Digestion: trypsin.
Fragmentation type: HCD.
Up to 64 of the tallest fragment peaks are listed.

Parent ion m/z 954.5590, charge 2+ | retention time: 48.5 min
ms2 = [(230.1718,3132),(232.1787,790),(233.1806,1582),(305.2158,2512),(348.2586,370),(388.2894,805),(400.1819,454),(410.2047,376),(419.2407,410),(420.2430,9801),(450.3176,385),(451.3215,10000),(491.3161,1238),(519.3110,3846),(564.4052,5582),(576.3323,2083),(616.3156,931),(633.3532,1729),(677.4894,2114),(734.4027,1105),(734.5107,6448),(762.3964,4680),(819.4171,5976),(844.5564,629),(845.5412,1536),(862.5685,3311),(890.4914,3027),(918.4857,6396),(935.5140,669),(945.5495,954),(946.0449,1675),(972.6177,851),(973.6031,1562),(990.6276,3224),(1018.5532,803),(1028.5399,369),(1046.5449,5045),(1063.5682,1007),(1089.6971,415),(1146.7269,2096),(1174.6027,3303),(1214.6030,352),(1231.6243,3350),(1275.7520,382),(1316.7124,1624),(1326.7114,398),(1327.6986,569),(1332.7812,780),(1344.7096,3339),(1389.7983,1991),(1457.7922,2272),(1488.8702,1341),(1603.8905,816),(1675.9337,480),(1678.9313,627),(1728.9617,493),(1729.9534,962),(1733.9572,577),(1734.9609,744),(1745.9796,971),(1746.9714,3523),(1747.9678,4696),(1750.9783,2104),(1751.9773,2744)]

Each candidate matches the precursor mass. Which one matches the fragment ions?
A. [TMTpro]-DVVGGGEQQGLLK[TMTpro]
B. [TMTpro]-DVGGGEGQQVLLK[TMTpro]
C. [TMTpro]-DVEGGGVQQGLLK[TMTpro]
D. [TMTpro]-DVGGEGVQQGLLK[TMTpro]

Candidate D. Count of matched b and y ions: 16 for A, 16 for B, 20 for C and 24 for D.

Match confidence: 0.99
Fragment ions: 305.2158 -> whole tag | 420.2430 -> b1 | 451.3215 -> y1 | 491.3161 -> a2 | 519.3110 -> b2 | 564.4052 -> y2 | 576.3323 -> b3 | 633.3532 -> b4 | 677.4894 -> y3 | 734.4027 -> a5 | 734.5107 -> y4 | 762.3964 -> b5 | 819.4171 -> b6 | 845.5412 -> y5-NH3 | 862.5685 -> y5 | 890.4914 -> a7 | 918.4857 -> b7 | 945.5495 -> prec-H2O++ | 946.0449 -> prec-NH3++ | 973.6031 -> y6-NH3 | 990.6276 -> y6 | 1018.5532 -> a8 | 1028.5399 -> b8-H2O | 1046.5449 -> b8 | 1089.6971 -> y7 | 1146.7269 -> y8 | 1174.6027 -> b9 | 1214.6030 -> b10-NH3 | 1231.6243 -> b10 | 1275.7520 -> y9 | 1316.7124 -> a11 | 1332.7812 -> y10 | 1344.7096 -> b11 | 1389.7983 -> y11 | 1457.7922 -> b12 | 1488.8702 -> y12